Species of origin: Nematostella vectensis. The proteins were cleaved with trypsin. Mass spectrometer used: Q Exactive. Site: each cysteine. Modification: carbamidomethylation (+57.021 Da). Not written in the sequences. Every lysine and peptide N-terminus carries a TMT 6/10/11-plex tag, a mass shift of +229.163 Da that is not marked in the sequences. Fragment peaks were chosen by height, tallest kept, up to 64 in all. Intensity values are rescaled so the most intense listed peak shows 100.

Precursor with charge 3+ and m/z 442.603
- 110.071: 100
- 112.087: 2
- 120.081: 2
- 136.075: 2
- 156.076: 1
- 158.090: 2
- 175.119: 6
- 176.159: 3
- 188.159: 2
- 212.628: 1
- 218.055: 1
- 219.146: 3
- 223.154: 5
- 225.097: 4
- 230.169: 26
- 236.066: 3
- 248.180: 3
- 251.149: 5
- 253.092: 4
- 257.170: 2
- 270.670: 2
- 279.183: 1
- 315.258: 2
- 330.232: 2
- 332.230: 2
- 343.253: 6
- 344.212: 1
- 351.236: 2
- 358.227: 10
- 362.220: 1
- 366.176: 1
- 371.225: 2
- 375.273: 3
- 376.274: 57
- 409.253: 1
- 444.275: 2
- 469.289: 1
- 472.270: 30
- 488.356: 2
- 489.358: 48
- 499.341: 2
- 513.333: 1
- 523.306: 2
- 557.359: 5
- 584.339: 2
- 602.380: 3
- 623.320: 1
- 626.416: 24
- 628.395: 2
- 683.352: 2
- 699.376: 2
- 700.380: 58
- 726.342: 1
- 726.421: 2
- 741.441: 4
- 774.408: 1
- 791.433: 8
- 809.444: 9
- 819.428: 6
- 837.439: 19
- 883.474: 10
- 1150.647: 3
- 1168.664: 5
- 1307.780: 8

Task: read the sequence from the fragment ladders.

Precursor m/z = 442.603, charge = 3+, neutral mass = 1324.787 Da.

The y ions, taken from the C-terminus, build up from water plus a proton (19.018):
y1 376.274: +357.256 = K(+229.16)
y2 489.358: +113.084 = L/I
y3 626.416: +137.058 = H
y4 741.441: +115.025 = D
Beyond the last y ion, up to the whole peptide (MH+): 584.35 = unidentified residues

b-ion series, N-terminus onward, starting at 1.007 (a proton):
b1 358.227: +357.220 = Q with the terminal +229.16
b2 472.270: +114.043 = N
b4 700.380: +228.110 = possibly D + L/I, or E + V, or M + P (order not shown)
b5 837.439: +137.059 = H
Remaining mass between the last b ion and MH+ - H2O: 470.34 = possibly K(+229.16) + L/I (order not shown)

Between the cleavages of b 472.270 and y 741.441, by the precursor mass: 113.09 = L/I

For the matched peptide, QNLDHLK, the calculated mass is 1324.787 Da. The steps do not tell L from I, so the letters chosen there are not shown by the ladders.

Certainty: 0.99
Peak assignments: y1 at 376.274, y2 at 489.358, y3 at 626.416, y4 at 741.441, y4++ at 371.225, b1 at 358.227, b2 at 472.270, b4 at 700.380, b5 at 837.439, y4-H2O++ at 362.220, b4-NH3 at 683.352, b5-H2O at 819.428, a1 at 330.232, a2 at 444.275, a3 at 557.359, a5 at 809.444, internal-HL-CO at 223.154, internal-DH-CO at 225.097, internal-HL at 251.149, internal-DH at 253.092, internal-LDH at 366.176, immonium H at 110.071, intact tag at 230.169